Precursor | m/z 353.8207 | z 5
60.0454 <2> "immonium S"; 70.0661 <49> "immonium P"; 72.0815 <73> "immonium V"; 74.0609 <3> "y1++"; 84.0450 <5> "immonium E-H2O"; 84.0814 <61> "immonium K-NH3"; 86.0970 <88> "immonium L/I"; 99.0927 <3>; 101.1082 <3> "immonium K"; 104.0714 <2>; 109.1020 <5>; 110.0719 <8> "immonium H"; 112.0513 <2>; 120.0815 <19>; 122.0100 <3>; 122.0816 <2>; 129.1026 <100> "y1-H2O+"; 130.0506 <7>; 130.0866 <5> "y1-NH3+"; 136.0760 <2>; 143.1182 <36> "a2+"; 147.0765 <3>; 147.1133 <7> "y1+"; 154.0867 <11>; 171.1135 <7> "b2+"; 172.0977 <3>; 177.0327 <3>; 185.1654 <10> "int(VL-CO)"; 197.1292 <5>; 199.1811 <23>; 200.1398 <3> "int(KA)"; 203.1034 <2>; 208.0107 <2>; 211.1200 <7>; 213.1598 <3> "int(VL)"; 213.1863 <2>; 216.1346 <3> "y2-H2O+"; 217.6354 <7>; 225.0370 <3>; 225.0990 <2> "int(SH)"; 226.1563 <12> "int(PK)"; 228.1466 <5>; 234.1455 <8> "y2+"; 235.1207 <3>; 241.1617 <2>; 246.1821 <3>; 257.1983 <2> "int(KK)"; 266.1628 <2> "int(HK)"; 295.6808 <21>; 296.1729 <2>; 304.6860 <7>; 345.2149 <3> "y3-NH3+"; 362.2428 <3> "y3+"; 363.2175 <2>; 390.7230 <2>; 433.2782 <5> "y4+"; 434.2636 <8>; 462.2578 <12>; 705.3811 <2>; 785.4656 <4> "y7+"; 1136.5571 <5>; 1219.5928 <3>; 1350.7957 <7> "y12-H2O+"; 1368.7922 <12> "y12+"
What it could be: {"AVLLPKKTESHKAKSK": "very likely"}
Mods: none | Molecular formula: C79H141N23O22 | Monoisotopic mass: 1764.0622 Da | Precursor error: +2.8 ppm | Share of listed intensity explained: 73% | Bond coverage: 7 of 15 | Protein: Histone H2A type 2-C (H2AC20, Q16777) | Stretches of unproven order: A1-V2, P5-E9, S10-K12

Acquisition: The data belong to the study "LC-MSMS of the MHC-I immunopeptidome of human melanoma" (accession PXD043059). Biological source: Homo sapiens. Conditions of this sample: extract: MHC class I immunoprecipitated peptides. No protease step here; the peptides were measured undigested. Recorded on orbitrap.